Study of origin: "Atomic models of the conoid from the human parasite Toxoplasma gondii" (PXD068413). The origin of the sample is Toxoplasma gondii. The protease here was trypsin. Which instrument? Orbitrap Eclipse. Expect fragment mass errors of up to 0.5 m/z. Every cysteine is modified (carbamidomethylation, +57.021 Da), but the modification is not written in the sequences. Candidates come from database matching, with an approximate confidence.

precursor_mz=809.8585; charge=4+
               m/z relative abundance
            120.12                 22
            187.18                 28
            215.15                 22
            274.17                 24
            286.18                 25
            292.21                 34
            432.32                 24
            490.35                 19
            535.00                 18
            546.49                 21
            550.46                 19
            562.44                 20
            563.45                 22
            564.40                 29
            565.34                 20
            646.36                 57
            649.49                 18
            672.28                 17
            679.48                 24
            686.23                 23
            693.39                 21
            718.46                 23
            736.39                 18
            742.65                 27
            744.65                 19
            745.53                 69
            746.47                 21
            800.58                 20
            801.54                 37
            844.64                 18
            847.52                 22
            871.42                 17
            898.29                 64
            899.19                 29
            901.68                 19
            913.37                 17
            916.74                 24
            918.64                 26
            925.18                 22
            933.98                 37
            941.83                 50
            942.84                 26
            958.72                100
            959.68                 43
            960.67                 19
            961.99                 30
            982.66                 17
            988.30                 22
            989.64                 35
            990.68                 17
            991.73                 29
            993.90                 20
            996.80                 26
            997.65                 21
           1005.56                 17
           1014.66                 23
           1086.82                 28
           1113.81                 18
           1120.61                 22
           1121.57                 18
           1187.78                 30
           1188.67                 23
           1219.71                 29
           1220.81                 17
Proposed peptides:
1) DWGGM(ox)CATGM(ox)QQSPVDLHIEGLQEPEYR	0.90
Formula: C136H206N38O48S3
Theoretical neutral mass: 3235.4009 Da
Matched intensity: 24%
Backbone bonds with an ion: 10 of 27
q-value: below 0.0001
Neutral mass: 3235.405 Da
Annotation: 274.17 -> a2; 563.45 -> b5; 564.40 -> y4; 686.23 -> y11^2; 693.39 -> y5; 742.65 -> y12^2; 898.29 -> y15^2; 925.18 -> b17-18^2; 933.98 -> b17^2; 941.83 -> y16^2; 991.73 -> y8; 1005.56 -> y17^2; 1120.61 -> y9; 1121.57 -> y9 M+1